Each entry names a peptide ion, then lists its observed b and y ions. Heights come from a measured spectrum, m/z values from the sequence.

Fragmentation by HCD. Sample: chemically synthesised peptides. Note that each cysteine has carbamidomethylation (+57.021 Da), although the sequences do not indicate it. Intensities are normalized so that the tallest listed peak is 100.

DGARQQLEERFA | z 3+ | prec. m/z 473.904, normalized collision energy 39
173.056  24 (b2)
237.123  15 (y2)
244.093  3 (b3)
264.630  6 (b5(2+))
328.659  2 (b6(2+))
393.224  29 (y3)
400.194  19 (b4)
522.267  83 (y4)
528.253  29 (b5)
588.810  12 (y9(2+))
624.328  12 (y10(2+))
651.310  100 (y5)
652.839  11 (y11(2+))
656.311  43 (b6)
764.394  28 (y6)
769.395  3 (b7)
892.452  3 (y7)
1020.511  2 (y8)

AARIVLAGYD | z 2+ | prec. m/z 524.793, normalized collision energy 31
134.045  13 (y1)
297.108  25 (y2)
299.183  3 (b3)
354.130  5 (y3)
376.742  4 (b8(2+))
412.267  2 (b4)
425.167  4 (y4)
511.335  11 (b5)
538.251  2 (y5)
624.419  20 (b6)
695.456  32 (b7)
752.478  100 (b8)
915.541  9 (b9)

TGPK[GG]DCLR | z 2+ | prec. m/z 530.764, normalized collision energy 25
159.076  3 (b2)
175.119  4 (y1)
288.203  2 (y2)
448.234  6 (y3)
451.729  100 (y6(2+))
480.240  27 (y7(2+))
498.267  7 (b4)
563.261  11 (y4)
613.294  4 (b5)
805.398  4 (y5)
886.409  2 (b7)
902.451  10 (y6)
959.473  2 (y7)

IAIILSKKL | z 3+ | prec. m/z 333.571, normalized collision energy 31
132.102  9 (y1)
185.128  87 (b2)
260.197  100 (y2)
298.213  32 (b3)
351.250  14 (y6(2+))
388.292  29 (y3)
475.324  71 (y4)
588.408  98 (y5)
701.492  50 (y6)

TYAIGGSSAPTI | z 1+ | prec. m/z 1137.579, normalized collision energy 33
233.150  13 (y2)
265.118  51 (b2)
330.202  94 (y3)
336.155  100 (b3)
401.239  10 (y4)
449.239  10 (b4)
506.261  5 (b5)
563.282  4 (b6)
650.314  2 (b7)
689.346  2 (y8)
737.346  2 (b8)
808.384  2 (b9)

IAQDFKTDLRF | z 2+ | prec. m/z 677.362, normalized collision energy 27
166.086  14 (y1)
185.128  14 (b2)
313.187  5 (b3)
428.214  14 (b4)
435.271  100 (y3)
463.758  5 (y7(2+))
521.272  10 (y8(2+))
550.298  10 (y4)
575.282  5 (b5)
585.301  43 (y9(2+))
594.822  14 (b10(2+))
620.820  67 (y10(2+))
651.346  33 (y5)
779.441  33 (y6)
919.452  52 (b8)
926.509  33 (y7)
1041.536  43 (y8)
1169.595  19 (y9)
1240.632  10 (y10)

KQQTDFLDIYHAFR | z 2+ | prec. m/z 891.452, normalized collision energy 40
175.119  100 (y1)
257.161  29 (b2)
322.187  23 (y2)
393.224  30 (y3)
530.283  36 (y4)
601.294  8 (b5)
693.347  30 (y5)
806.431  71 (y6)
921.458  36 (y7)
976.473  6 (b8)
1034.542  23 (y8)
1181.610  35 (y9)
1296.637  8 (y10)
1397.685  11 (y11)

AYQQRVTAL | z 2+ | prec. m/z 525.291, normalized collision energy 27
132.102  30 (y1)
203.139  34 (y2)
235.108  27 (b2)
304.187  9 (y3)
324.167  6 (b5(2+))
363.166  10 (b3)
373.701  3 (b6(2+))
403.255  2 (y4)
408.240  14 (y7(2+))
424.225  17 (b7(2+))
459.743  8 (b8(2+))
489.772  9 (y8(2+))
559.356  17 (y5)
647.326  17 (b5)
687.415  63 (y6)
746.394  28 (b6)
815.473  100 (y7)
847.442  43 (b7)
918.479  33 (b8)
978.537  4 (y8)

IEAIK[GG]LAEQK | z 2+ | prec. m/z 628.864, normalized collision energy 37
147.113  23 (y1)
243.134  100 (b2)
275.171  15 (y2)
314.171  55 (b3)
404.214  15 (y3)
427.261  39 (b7(2+))
475.251  56 (y4)
588.335  60 (y5)
669.393  8 (b5)
830.473  63 (y6)
943.557  14 (y7)
1014.594  41 (y8)
1143.637  9 (y9)